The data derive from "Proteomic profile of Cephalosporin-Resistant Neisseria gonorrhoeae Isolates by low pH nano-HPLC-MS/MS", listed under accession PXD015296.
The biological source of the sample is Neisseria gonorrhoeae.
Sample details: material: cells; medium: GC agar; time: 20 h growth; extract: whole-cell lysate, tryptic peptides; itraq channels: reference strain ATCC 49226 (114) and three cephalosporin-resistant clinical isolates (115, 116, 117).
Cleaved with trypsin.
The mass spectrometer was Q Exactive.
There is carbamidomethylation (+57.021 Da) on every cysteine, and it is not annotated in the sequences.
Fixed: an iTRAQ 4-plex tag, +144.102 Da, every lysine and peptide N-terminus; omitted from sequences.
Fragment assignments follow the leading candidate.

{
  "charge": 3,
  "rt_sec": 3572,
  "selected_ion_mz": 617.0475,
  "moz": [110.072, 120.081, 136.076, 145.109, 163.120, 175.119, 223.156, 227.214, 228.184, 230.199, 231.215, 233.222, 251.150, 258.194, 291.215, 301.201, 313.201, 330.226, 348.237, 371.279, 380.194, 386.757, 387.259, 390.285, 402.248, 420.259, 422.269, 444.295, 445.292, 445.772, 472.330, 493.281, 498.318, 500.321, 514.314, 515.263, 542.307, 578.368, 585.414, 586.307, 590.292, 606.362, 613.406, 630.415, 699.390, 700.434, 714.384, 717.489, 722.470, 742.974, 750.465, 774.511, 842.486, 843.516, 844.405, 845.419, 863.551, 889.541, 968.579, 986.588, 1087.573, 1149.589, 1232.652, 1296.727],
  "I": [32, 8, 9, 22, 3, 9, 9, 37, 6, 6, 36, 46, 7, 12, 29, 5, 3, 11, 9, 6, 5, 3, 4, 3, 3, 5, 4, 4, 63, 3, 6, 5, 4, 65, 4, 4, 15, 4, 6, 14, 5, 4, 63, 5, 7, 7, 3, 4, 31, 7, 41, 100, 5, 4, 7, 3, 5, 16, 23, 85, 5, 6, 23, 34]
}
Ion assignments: 291.215 = y1 +K, 348.237 = y2 +G, 445.292 = y3 +P, 717.489 = y4 +K, 774.511 = y5 +G, 889.541 = y6 +N(+0.98), 986.588 = y7 +P, 258.194 = b1 +L, 371.279 = b2 +L, 500.321 = b3 +E, 613.406 = b4 +L, 750.465 = b5 +H, 863.551 = b6 +I, 330.226 = y2-H2O, 230.199 = a1, 472.330 = a3, 585.414 = a4, 722.470 = a5, 223.156 = internal LH-CO, 251.150 = internal LH, 380.194 = internal ELH, 493.281 = internal LELH, 542.307 = internal PN(+0.98)GK, 110.072 = H immonium, 145.109 = cleaved tag
Peptide candidates:
1. LLELHIPN(+0.98)GKPGK, 0.99
Mods: deamidation on N8; Precursor error: +0.4 ppm; Explained intensity: 64%; Protein: DNA polymerase III subunit delta (holA, A0A1D3EDD3); Position in protein: 76-88; Organism: Neisseria gonorrhoeae; Neutral mass: 1848.121 Da